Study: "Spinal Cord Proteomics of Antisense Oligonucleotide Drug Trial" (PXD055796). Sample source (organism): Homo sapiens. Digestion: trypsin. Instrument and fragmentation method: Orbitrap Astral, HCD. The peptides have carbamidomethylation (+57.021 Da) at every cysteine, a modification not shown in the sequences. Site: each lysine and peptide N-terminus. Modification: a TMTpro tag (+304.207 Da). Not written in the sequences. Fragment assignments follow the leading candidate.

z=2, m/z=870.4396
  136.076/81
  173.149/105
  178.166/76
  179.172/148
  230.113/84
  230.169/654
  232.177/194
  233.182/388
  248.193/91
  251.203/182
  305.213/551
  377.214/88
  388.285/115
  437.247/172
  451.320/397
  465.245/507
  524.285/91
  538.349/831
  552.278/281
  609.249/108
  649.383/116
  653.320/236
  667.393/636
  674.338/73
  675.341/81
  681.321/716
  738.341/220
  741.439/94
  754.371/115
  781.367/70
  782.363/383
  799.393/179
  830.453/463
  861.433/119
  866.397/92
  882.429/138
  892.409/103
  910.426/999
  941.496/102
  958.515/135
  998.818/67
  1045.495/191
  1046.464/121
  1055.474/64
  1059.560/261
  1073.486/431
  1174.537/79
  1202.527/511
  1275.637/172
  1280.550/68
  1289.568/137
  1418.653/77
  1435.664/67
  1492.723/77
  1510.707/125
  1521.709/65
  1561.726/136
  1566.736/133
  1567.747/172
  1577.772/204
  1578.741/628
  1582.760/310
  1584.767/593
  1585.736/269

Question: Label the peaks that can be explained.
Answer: b5 (910.426); y2 (538.349); b3 (681.321); y3 (667.393); cleaved tag (305.213); b7 (1202.527); b1 (465.245); y4 (830.453); b6 (1073.486); y1 (451.320); b4 (782.363); b2 (552.278); y6 (1059.560); a3 (653.320); a6 (1045.495); y8 (1275.637); a1 (437.247); a5 (882.429); b8 (1289.568); y5 (958.515); parent-H2O^2+ (861.433); y3-H2O (649.383); a4 (754.371); b5-H2O (892.409); y5-NH3 (941.496); a2 (524.285); int(TQ) (230.113); Y immonium (136.076); a7 (1174.537); b6-H2O (1055.474)

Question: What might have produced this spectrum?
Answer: CSETQYESK 99%

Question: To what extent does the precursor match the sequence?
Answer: Error in ppm: -2.7 (calculated m/z 870.4419).

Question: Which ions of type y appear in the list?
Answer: y1, y2, y3, y4, y5, y6 and y8.

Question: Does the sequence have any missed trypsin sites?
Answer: No missed sites.

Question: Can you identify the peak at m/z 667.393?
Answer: Ion y3 is the peak at m/z 667.393: the last 3 residues (ESK), charge 1+.